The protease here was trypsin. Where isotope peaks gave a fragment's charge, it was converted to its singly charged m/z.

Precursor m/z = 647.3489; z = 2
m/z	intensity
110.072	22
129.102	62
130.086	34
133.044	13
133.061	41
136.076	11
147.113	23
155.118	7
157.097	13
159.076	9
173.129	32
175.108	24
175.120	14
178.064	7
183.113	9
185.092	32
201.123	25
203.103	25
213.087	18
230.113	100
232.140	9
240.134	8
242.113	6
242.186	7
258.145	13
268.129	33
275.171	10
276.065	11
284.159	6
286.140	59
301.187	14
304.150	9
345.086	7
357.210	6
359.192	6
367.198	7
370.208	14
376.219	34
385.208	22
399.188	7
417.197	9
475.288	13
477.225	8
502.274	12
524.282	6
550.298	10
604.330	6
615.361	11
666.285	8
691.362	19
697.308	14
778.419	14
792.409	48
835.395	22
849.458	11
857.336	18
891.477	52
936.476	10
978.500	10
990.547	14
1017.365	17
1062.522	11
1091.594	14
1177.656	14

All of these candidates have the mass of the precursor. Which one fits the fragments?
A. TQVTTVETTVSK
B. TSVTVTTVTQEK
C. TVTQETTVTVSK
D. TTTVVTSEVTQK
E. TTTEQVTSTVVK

TTTVVTSEVTQK, listed as D. Number of matched b and y ions: 2 for A, 2 for B, 2 for C, 12 for D and 5 for E.

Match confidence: 0.99
Fragment assignments: 147.113 [y1] | 275.171 [y2] | 376.219 [y3] | 475.288 [y4] | 604.330 [y5] | 691.362 [y6] | 792.409 [y7] | 891.477 [y8] | 990.547 [y9] | 1091.594 [y10] | 203.103 [b2] | 304.150 [b3] | 129.102 [y1-18] | 130.086 [y1-17] | 258.145 [y2-17] | 359.192 [y3-17] | 185.092 [b2-18] | 286.140 [b3-18] | 385.208 [b4-18] | 175.108 [a2] | 417.197 [int. VTSE]